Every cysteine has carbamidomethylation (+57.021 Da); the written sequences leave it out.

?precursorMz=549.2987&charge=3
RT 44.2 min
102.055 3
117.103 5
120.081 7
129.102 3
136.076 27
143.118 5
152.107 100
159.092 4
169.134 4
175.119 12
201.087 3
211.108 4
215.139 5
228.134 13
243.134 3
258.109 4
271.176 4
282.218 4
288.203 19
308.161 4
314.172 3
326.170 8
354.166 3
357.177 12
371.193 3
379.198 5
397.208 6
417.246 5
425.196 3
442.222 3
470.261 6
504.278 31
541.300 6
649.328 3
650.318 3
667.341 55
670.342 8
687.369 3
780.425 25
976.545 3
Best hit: VQELAEK(+68.03)LYSELR
Certainty: very strong
Modified residues: crotonylation on K7
Monoisotopic mass: 1644.8723 Da
Error: +1.2 ppm
Matched intensity: 67%
Bond coverage: 11 of 12
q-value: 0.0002
Source protein: Proline--tRNA ligase (proS, Q8X8W2)
Peaks accounted for:
m/z 102.055: imm E
m/z 136.076: imm Y
m/z 175.119: y1
m/z 201.087: internal AE
m/z 211.108: b2-17
m/z 215.139: internal EL-28
m/z 228.134: b2
m/z 243.134: internal EL
m/z 258.109: internal QE
m/z 271.176: y2-17
m/z 288.203: y2
m/z 308.161: internal EK(+68.03)-18
m/z 314.172: internal ELA
m/z 326.170: internal EK(+68.03)
m/z 357.177: b3
m/z 371.193: internal QEL
m/z 379.198: internal AEK(+68.03)-18
m/z 397.208: internal AEK(+68.03)
m/z 417.246: y3
m/z 470.261: b4
m/z 504.278: y4
m/z 541.300: b5
m/z 649.328: y5-18
m/z 650.318: y5-17
m/z 667.341: y5
m/z 670.342: b6
m/z 780.425: y6
m/z 976.545: y7

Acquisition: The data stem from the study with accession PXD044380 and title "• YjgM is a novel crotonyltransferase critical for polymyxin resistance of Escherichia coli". The sample was sourced from Escherichia coli. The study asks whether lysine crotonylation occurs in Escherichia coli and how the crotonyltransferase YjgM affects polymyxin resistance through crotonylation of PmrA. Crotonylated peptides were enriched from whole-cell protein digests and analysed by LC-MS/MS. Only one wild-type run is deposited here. Sample details: material: whole-cell protein; genotype: wild type; extract: crotonyl-lysine peptide enrichment. Proteins were cut into peptides with trypsin. The instrument in this experiment was Q Exactive; ions were fragmented by HCD.